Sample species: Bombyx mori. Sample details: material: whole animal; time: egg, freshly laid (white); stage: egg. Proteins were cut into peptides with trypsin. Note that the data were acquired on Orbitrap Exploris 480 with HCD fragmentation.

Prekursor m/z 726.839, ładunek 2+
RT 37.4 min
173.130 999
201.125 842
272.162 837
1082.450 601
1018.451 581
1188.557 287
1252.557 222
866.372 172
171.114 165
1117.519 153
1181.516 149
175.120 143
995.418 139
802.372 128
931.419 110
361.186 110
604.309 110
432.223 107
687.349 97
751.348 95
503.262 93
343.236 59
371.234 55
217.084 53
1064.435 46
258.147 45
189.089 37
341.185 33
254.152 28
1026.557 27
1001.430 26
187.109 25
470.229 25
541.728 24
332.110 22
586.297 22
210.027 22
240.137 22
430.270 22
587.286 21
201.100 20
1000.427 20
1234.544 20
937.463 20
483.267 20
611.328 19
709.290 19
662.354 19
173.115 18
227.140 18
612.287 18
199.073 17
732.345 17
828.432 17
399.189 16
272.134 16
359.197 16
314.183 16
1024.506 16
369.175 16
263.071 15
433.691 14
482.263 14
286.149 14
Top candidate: TVAVSEDM[Oxidation]TAAGER
Estimated confidence: almost certain, 99%
PTMs: oxidation on M8 | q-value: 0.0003
Peak assignments: 175.120: y1, 361.186: y3, 432.223: y4, 503.262: y5, 604.309: y6, 751.348: y7, 866.372: y8, 433.691: y8^2, 995.418: y9, 1082.450: y10, 541.728: y10^2, 1181.516: y11, 1252.557: y12, 201.125: b2, 272.162: b3, 371.234: b4, 586.297: y6-H2O, 587.286: y6-NH3, 687.349: y7-CH4SO, 802.372: y8-CH4SO, 931.419: y9-CH4SO, 1018.451: y10-CH4SO, 1064.435: y10-H2O, 1117.519: y11-CH4SO, 1188.557: y12-CH4SO, 1234.544: y12-H2O, 254.152: b3-H2O, 173.130: a2, 343.236: a4, 171.114: VA internal, 187.109: VS internal, 189.089: SE-CO internal, 199.073: SE-H2O internal, 217.084: SE internal, 240.137: AVS-H2O internal, 258.147: AVS internal, 263.071: DM[Oxidation] internal, 332.110: SED internal